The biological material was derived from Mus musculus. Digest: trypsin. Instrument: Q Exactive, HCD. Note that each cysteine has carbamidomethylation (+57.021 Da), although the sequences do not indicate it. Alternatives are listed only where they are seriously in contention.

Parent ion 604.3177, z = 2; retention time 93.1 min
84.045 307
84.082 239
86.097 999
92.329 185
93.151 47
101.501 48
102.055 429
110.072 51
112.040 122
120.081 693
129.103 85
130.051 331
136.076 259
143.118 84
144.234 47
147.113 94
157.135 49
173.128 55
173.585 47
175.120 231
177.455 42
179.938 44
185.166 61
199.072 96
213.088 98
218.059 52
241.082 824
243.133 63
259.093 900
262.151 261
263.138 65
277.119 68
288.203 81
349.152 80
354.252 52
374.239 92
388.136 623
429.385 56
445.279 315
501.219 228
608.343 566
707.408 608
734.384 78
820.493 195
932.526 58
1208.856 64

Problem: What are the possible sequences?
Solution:
  [+42.0106]-SEEIVYANLK (confident, 99%)

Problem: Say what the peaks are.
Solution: 147.113 = y1, 374.239 = y3, 445.279 = y4, 608.343 = y5, 707.408 = y6, 820.493 = y7, 130.051 = b1, 259.093 = b2, 388.136 = b3, 501.219 = b4, 129.103 = y1-H2O, 241.082 = b2-H2O, 102.055 = a1, 243.133 = int. EI, 263.138 = int. VY, 349.152 = int. YAN, 84.045 = immonium E-H2O, 84.082 = immonium K-NH3, 86.097 = immonium L/I, 136.076 = immonium Y

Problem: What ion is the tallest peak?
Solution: The peak at m/z 86.097 is immonium L/I: the immonium ion of leucine or isoleucine.

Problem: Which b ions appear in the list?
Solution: b1, b2, b3 and b4.

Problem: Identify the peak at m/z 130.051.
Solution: The m/z 130.051 peak is b1, meaning the first residue (S), charge 1+.

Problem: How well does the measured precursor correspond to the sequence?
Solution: The mass error is +6.3 ppm, as the calculated m/z is 604.3139.